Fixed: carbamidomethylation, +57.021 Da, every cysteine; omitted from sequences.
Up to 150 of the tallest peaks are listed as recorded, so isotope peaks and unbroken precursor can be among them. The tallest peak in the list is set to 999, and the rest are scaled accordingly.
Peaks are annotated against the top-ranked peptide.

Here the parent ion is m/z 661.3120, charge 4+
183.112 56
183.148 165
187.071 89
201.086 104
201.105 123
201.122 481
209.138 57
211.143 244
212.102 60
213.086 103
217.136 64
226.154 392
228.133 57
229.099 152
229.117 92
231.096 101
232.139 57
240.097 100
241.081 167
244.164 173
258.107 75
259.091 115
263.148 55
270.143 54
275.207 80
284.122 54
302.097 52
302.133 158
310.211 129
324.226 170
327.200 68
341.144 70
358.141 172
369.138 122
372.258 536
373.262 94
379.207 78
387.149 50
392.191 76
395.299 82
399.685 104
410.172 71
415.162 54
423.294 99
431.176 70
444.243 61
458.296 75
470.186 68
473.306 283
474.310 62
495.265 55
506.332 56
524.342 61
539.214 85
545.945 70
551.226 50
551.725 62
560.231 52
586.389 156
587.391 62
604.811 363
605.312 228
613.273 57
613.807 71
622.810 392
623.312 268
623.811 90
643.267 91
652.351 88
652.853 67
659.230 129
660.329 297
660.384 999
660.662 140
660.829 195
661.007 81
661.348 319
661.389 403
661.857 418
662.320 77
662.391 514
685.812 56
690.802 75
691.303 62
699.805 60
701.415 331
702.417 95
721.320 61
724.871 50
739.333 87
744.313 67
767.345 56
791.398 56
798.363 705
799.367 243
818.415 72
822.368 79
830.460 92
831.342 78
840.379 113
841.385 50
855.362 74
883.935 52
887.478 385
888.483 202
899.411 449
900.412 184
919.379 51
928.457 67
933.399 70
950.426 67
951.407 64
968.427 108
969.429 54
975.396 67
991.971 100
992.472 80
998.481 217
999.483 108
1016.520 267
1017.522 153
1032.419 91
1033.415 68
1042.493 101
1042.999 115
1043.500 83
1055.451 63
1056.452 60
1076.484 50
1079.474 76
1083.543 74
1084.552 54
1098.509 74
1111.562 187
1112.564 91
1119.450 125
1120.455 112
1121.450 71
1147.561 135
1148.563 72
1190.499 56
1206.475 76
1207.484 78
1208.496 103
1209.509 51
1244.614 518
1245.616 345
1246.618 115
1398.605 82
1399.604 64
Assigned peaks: 275.21 [y2+] | 372.26 [y3+] | 473.31 [y4+] | 586.39 [y5+] | 701.42 [y6+] | 830.46 [y7+] | 887.48 [y8+] | 444.24 [y8++] | 1016.52 [y9+] | 1147.56 [y10+] | 1244.61 [y11+] | 622.81 [y11++] | 791.40 [y14++] | 883.94 [y16++] | 991.97 [y18++] | 1042.49 [y19++] | 302.13 [b3+] | 431.18 [b4+] | 643.27 [b12++] | 1398.61 [b13+] | 699.81 [b13++] | 613.81 [y11-H2O++] | 284.12 [b3-H2O+] | 690.80 [b13-H2O++] | 739.33 [b14-H2O++] | 302.10 [int GED] | 327.20 [int TPK] | 358.14 [int PME] | 369.14 [int EEQ-H2O] | 387.15 [int EEQ] | 415.16 [int PMEG] | 659.23 [int PMEGED] | 373.26 [y3+ isotope] | 474.31 [y4+ isotope] | 587.39 [y5+ isotope] | 623.31 [y11++ isotope] | 623.81 [y11++ 2nd isotope] | 691.30 [b13-H2O++ isotope] | 702.42 [y6+ isotope] | 888.48 [y8+ isotope] | 992.47 [y18++ isotope] | 1017.52 [y9+ isotope] | 1043.00 [y19++ isotope] | 1043.50 [y19++ 2nd isotope] | 1148.56 [y10+ isotope] | 1245.62 [y11+ isotope] | 1246.62 [y11+ 2nd isotope] | 1399.60 [b13+ isotope]
Call: TAEEQTSEGQHSIPMEGEDITPKK
Match confidence: 0.98
Other contenders: none in contention
Molecular formula: C109H176N30O44S; Precursor error: +0.4 ppm; Intensity explained: 34%; Bonds covered: 17 of 23; Protein match: peptidylprolyl isomerase (FKBP4, A0A671VNT5); Observed mass: 2641.219 Da
Further peaks fit a co-eluting peptide: ISSGGSSMSM[Oxidation]FGR (2+, m/z 660.29): 201.12 [b2+] | 232.14 [y2+] | 379.21 [y3+] | 613.27 [y5+] | 744.31 [y6+] | 831.34 [y7+] | 975.40 [y9+] | 1032.42 [y10+] | 1119.45 [y11+] | 1206.48 [y12+]

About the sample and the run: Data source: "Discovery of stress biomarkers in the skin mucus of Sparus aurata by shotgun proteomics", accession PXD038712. Sample: Sparus aurata. Sample details: material: skin mucus; treatment: hypoxia. The digesting enzyme was trypsin. Instrument used: Q Exactive.